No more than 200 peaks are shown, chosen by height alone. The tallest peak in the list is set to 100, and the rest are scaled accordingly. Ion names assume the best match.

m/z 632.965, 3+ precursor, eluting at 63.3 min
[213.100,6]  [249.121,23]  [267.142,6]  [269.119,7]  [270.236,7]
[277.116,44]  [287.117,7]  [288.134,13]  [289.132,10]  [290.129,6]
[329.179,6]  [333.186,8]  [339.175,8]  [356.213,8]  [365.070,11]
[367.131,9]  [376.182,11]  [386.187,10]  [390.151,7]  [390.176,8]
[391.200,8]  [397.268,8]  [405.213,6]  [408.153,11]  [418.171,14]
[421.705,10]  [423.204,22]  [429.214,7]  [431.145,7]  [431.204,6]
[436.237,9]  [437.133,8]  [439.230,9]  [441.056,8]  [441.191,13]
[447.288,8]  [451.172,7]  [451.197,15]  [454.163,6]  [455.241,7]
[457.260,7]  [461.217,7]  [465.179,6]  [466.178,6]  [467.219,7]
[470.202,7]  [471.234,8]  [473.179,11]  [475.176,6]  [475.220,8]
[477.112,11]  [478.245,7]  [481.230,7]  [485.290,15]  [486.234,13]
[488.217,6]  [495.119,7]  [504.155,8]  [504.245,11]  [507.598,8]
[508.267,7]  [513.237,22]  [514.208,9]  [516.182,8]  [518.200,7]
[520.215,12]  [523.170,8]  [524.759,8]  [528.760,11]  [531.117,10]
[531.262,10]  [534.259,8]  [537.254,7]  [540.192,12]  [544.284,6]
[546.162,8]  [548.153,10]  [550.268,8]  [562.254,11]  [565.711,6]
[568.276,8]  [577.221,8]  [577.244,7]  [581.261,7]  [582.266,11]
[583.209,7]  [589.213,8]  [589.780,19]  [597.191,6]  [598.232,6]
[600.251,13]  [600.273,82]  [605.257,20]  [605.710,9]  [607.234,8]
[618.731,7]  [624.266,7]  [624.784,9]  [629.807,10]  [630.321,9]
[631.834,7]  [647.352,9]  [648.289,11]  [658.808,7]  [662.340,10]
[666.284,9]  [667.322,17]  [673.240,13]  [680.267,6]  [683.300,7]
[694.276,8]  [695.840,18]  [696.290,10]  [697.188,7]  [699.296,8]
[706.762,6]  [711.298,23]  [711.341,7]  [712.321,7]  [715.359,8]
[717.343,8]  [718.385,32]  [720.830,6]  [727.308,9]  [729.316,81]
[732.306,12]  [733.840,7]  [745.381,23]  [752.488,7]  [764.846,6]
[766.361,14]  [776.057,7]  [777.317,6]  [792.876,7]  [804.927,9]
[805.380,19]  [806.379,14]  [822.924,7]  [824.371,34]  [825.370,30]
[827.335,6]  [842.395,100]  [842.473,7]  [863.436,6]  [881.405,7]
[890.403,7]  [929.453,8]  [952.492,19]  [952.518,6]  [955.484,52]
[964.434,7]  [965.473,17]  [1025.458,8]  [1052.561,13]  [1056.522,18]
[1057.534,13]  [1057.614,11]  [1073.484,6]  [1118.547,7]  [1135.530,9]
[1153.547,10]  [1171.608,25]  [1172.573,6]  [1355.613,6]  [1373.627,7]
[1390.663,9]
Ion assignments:
- 376.182: y3 +NDK
- 513.237: y4 +H
- 600.273: y5 +S
- 729.316: y6 +E
- 842.395: y7 +L
- 421.705: y7++
- 955.484: y8 +L
- 478.245: y8++
- 1056.522: y9 +T
- 528.760: y9++
- 667.322: y11++ +YN
- 1390.663: y12 +G
- 695.840: y12++
- 745.381: y13++ +V
- 277.116: b2 +FE
- 408.153: b3 +M
- 727.308: b6 +VGY
- 582.266: y5-H2O
- 711.298: y6-H2O
- 1153.547: y10-NH3
- 658.808: y11-NH3++
- 1373.627: y12-NH3
- 390.151: b3-H2O
- 249.121: a2
- 329.179: NTL internal
- 451.197: MVGY internal
- 1057.534: y9 isotope
ID: FEMVGYNTLLESHNDK (0.99)
Mods: none | Explained intensity: 33% | Bond coverage: 12 of 15 | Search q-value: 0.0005 | Precursor neutral mass: 1895.873 Da

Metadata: Digested with trypsin. The instrument used was timsTOF Pro.